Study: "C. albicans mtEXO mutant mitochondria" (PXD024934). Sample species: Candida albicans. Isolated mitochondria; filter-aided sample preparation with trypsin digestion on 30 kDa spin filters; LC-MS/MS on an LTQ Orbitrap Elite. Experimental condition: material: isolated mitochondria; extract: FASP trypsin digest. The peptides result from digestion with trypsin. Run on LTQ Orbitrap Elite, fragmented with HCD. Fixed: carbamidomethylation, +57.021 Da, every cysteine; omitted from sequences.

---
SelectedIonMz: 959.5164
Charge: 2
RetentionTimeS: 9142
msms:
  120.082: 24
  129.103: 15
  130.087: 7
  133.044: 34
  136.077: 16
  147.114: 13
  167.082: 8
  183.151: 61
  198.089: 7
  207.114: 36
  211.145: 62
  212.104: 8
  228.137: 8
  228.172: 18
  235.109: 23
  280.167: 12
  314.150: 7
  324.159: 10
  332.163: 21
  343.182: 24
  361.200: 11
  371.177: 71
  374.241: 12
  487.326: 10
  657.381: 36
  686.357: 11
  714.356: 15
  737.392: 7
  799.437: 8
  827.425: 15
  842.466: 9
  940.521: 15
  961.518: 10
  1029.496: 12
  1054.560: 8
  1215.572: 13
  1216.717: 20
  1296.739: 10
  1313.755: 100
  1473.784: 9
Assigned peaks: 147.11 [y1] | 374.24 [y3] | 487.33 [y4] | 1313.76 [y11] | 657.38 [y11²⁺] | 1473.78 [y12] | 737.39 [y12²⁺] | 842.47 [y14²⁺] | 235.11 [b2] | 332.16 [b3] | 129.10 [y1-H2O] | 130.09 [y1-NH3] | 1296.74 [y11-NH3] | 314.15 [b3-H2O] | 207.11 [a2] | 183.15 [internal PL-CO] | 211.15 [internal PL] | 228.14 [internal NL] | 324.16 [internal PPE] | 371.18 [internal PLC] | 120.08 [imm(F)] | 133.04 [imm(C(cam))] | 136.08 [imm(Y)]
Top candidate: SFPLCPPEYNLLINLK (99%)
Calculated monoisotopic mass: 1917.0070 Da
Share of listed intensity explained: 74%
Cleavages seen: 7 of 15
Source protein: M-AAA protease subunit (CAALFM_C200700WA, Q5AD10)
Protein's organism: Candida albicans
Precursor neutral mass: 1917.018 Da